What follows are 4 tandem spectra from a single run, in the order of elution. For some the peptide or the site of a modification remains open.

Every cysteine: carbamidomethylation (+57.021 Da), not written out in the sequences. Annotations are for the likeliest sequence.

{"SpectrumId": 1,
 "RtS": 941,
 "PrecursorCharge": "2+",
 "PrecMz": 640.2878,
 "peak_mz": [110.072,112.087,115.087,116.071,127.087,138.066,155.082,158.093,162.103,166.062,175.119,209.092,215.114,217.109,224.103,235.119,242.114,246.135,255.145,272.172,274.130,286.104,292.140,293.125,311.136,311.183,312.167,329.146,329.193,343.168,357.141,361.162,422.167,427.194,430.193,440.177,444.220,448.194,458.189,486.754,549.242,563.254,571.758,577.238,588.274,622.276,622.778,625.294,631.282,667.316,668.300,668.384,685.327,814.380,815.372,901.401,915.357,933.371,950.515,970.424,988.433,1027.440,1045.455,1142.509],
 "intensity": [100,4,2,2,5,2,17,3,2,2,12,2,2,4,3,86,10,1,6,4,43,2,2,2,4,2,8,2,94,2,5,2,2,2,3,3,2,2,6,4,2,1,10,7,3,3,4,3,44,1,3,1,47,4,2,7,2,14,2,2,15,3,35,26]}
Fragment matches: 175.119: y1+ +R, 272.172: y2+ +P, 329.193: y3+ +G, 444.220: y4+ +D, 588.274: y6+ +GS, 685.327: y7+ +P, 343.168: y7++, 901.401: y9+ +SE, 988.433: y10+ +S, 1045.455: y11+ +G, 1142.509: y12+ +P, 571.758: y12++, 235.119: b2+ +HP, 292.140: b3+ +G, 158.093: y1-NH3+, 255.145: y2-NH3+, 311.183: y3-H2O+, 312.167: y3-NH3+, 427.194: y4-NH3+, 667.316: y7-H2O+, 668.300: y7-NH3+, 970.424: y10-H2O+, 1027.440: y11-H2O+, 217.109: b2-H2O+, 274.130: b3-H2O+, 361.162: b4-H2O+, 448.194: b5-H2O+, 577.238: b6-H2O+, 933.371: b10-H2O+, 631.282: precursor-H2O++, 127.087: int PG-CO, 155.082: int PG, 224.103: int PGS-H2O, 242.114: int PGS, 329.146: int PGSS, 357.141: int PGSD, 458.189: int PGSSE, 110.072: immonium H, 112.087: immonium R-NH3
Assignment: HPGSSEPGSDGPR
ID confidence: 99%
Formula: C51H78N18O21
Bonds covered: 10 of 12
Observed mass: 1278.561 Da

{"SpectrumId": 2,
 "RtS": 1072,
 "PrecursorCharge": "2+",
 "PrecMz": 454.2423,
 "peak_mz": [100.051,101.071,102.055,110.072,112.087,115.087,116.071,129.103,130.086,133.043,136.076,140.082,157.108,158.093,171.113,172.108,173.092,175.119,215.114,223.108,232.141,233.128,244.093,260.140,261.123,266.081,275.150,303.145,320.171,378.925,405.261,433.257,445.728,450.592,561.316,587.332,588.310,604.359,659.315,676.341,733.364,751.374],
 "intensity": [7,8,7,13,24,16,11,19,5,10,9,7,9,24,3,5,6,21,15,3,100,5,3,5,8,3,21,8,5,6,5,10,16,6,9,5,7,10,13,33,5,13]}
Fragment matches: 175.119: y1+ +R, 232.141: y2+ +G, 588.310: y5+ +LQD, 751.374: y6+ +Y, 320.171: b2+ +RY, 433.257: b3+ +L, 561.316: b4+ +Q, 676.341: b5+ +D, 733.364: b6+ +G, 157.108: y1-H2O+, 158.093: y1-NH3+, 215.114: y2-NH3+, 303.145: b2-NH3+, 659.315: b5-NH3+, 405.261: a3+, 445.728: precursor-NH3++, 244.093: int QD, 101.071: immonium Q, 112.087: immonium R-NH3, 136.076: immonium Y
Assignment: RYLQDGR
ID confidence: 99%
Formula: C38H62N14O12
Bonds covered: 6 of 6
Protein's organism: Equus caballus
Observed mass: 906.470 Da

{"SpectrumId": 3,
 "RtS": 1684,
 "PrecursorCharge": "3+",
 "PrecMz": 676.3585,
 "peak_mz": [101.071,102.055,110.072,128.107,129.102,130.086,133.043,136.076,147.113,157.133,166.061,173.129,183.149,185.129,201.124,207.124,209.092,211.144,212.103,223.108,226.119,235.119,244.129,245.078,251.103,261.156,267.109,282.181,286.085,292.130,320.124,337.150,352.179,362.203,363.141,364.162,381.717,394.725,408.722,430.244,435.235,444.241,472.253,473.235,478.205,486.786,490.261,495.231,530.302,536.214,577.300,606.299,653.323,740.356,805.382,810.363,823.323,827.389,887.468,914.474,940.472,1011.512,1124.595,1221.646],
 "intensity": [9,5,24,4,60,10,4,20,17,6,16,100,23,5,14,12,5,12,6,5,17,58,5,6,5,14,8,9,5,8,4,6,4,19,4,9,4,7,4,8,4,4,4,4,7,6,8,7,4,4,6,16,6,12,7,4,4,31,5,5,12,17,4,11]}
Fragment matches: 147.113: y1+ +K, 261.156: y2+ +N, 362.203: y3+ +T, 490.261: y4+ +Q, 653.323: y5+ +Y, 740.356: y6+ +S, 827.389: y7+ +S, 940.472: y8+ +L, 1011.512: y9+ +A, 1124.595: y10+ +L, 1221.646: y11+ +P, 577.300: y15+++, 201.124: b2+ +SL, 435.235: b4+ +PH, 129.102: y1-H2O+, 130.086: y1-NH3+, 244.129: y2-NH3+, 472.253: y4-H2O+, 473.235: y4-NH3+, 810.363: y7-NH3+, 173.129: a2+, 157.133: int LA-CO, 183.149: int LP-CO, 185.129: int LA, 207.124: int PH-CO, 211.144: int LP, 223.108: int SY-CO, 235.119: int PH, 251.103: int SY, 267.109: int HE, 282.181: int PLA, 292.130: int YQ, 364.162: int PHE, 478.205: int PHEN, 606.299: int PHENK, 101.071: immonium Q, 102.055: immonium E, 110.072: immonium H, 136.076: immonium Y
Assignment: SLPHENKPLALSSYQTNK
ID confidence: 99%
Formula: C89H143N25O29
Bonds covered: 14 of 17
Observed mass: 2026.054 Da

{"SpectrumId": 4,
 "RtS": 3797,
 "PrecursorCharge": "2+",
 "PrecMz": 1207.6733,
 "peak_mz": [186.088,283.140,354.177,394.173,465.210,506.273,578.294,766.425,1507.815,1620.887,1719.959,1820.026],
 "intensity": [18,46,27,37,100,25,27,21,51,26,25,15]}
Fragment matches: 506.273: y4+, 766.425: y6+ +FI, 1507.815: y13+, 1620.887: y14+ +L, 1719.959: y15+ +V, 394.173: b4-H2O+, 465.210: b5-H2O+, 578.294: b6-H2O+, 186.088: int GQ, 283.140: int PGQ, 354.177: int PGQA
Assignment: EPGQALVVLPLTITTDFIPSFR
ID confidence: 60%
Observed mass: 2413.332 Da

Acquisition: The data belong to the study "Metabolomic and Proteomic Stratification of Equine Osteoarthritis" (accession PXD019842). The sample under study is from Equus caballus. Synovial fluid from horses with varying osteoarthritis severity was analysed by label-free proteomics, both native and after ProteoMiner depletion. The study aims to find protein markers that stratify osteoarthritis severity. Sample details: material: synovial fluid; extract: native (no depletion). Digestion of the proteins employed trypsin. Acquisition instrument: Q Exactive.